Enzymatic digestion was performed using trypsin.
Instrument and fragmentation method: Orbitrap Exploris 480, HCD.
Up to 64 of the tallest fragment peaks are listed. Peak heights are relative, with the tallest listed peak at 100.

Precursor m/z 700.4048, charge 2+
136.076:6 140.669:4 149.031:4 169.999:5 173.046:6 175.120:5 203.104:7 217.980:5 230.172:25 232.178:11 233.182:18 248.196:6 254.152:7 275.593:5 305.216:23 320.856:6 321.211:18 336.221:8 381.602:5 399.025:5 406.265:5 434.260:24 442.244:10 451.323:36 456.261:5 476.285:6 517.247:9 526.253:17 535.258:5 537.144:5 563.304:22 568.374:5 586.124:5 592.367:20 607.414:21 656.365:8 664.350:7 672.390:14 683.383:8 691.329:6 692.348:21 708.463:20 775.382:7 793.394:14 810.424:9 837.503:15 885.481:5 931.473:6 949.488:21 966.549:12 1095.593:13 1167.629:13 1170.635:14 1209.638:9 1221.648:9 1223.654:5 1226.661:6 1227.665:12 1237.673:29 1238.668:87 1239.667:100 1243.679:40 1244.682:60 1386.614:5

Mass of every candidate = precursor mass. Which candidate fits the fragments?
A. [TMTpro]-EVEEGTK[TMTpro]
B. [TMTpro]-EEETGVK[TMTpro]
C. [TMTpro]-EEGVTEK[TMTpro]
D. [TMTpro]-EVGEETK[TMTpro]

B, peptide [TMTpro]-EEETGVK[TMTpro].

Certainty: fairly high
Fragment ions:
  451.323 y1
  434.260 b1
  305.216 cleaved tag
  563.304 b2
  949.488 b6
  692.348 b3
  607.414 y3
  708.463 y4
  837.503 y5
  793.394 b4
  966.549 y6
  775.382 b4-H2O
  664.350 a3
  931.473 b6-H2O
  406.265 a1